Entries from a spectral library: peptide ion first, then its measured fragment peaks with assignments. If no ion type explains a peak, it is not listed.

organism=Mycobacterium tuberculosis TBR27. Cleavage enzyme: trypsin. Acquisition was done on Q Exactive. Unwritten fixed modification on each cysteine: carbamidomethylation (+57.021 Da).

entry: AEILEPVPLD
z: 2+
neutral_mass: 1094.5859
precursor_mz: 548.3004
moz: [134.045,169.134,173.092,183.149,197.129,199.181,201.087,211.144,215.139,227.175,243.134,247.129,286.176,314.171,326.171,340.186,344.182,356.216,399.260,427.255,453.272,528.302,538.288,556.298,653.348,752.420]
relInt: [50,104,150,700,126,87,408,656,37,91,161,208,51,402,83,71,1000,78,33,102,40,48,31,111,53,97]
assignment: ["y1","PV-CO internal","a2","PL-CO internal","PV internal","IL-CO internal","b2","PL internal","EI-CO internal","IL internal","EI internal","y2","a3","b3","y3-H2O","LEP internal","y3","EIL internal","a4","b4","ILEP internal","a5","b5-H2O","b5","b6","b7"]
Chance of being right: 99%

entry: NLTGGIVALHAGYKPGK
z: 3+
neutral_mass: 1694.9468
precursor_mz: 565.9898
moz: [129.102,147.113,200.139,204.134,209.104,211.108,216.098,228.134,283.177,301.187,311.171,322.187,329.182,420.227,429.234,429.284,521.293,570.829,571.331,649.368,684.391,684.896,720.403,734.916,857.461,970.544,1041.582,1140.653]
relInt: [175,48,1000,83,41,103,115,314,79,687,47,49,152,43,58,65,54,100,108,136,117,135,199,181,252,101,162,97]
assignment: ["y1-H2O","y1","a2","y2","HA internal","b2-NH3","TGG internal","b2","y3-H2O","y3","b3-H2O","ALH internal","b3","AGYK internal","y8++","y4","y10++","y11++","y11++ isotope","y6","y14++","y14++ isotope","y7","y15++","y8","y9","y10","y11"]
Chance of being right: 99%

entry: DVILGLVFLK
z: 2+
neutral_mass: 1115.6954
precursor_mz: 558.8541
moz: [120.081,129.102,147.113,187.108,199.180,215.102,227.175,260.196,270.181,284.198,328.186,383.265,407.265,417.254,506.336,676.440,789.522,902.608]
relInt: [192,159,154,1000,187,687,82,191,174,159,242,113,317,136,91,582,401,184]
assignment: ["imm(F)","y1-H2O","y1","a2","IL-CO internal","b2","IL internal","y2","GLV internal","ILG internal","b3","VILG internal","y3","GLVF internal","y4","y6","y7","y8"]
Chance of being right: 99%

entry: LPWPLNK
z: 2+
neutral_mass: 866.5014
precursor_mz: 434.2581
moz: [129.102,130.086,147.113,159.092,183.149,211.144,243.145,244.129,256.144,261.156,284.139,320.676,325.187,374.239,377.716,379.211,381.192,397.224,453.282,454.265,471.293,494.282,640.350,657.372,754.425]
relInt: [109,47,72,178,219,192,36,69,365,309,429,26,149,66,410,16,39,84,56,58,1000,26,64,246,78]
assignment: ["y1-H2O","y1-NH3","y1","imm(W)","a2","b2","y2-H2O","y2-NH3","PW-CO internal","y2","PW internal","y5-NH3++","PLN internal","y3","y6++","b3-H2O","PWP internal","b3","y4-H2O","y4-NH3","y4","PWPL internal","y5-NH3","y5","y6"]
Chance of being right: 99%

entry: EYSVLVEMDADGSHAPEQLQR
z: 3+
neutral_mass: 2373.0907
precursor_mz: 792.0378
moz: [136.076,159.113,175.119,185.165,187.108,213.160,229.118,265.118,275.102,293.113,300.192,362.135,380.145,461.203,489.759,544.321,561.786,574.287,654.819,712.334,770.415,777.850,833.365,841.452,842.374,842.874,891.908,948.450,948.949,978.511,1041.495,1122.567,1237.594]
relInt: [104,95,111,125,83,118,86,497,167,124,103,375,89,316,72,115,146,115,161,100,1000,182,125,422,203,262,360,218,275,189,72,230,99]
assignment: ["imm(Y)","SV-CO internal","y1","VL-CO internal","SV internal","VL internal","VE internal","a2","b2-H2O","b2","SVL internal","b3-H2O","b3","b4-H2O","y8++","y4","y10++","b5-H2O","y12++","y13++","y6","y14++","y15-H2O++","y7","y15++","y15++ isotope","y16++","y17++","y17++ isotope","y8","y19++","y10","y11"]
Chance of being right: 99%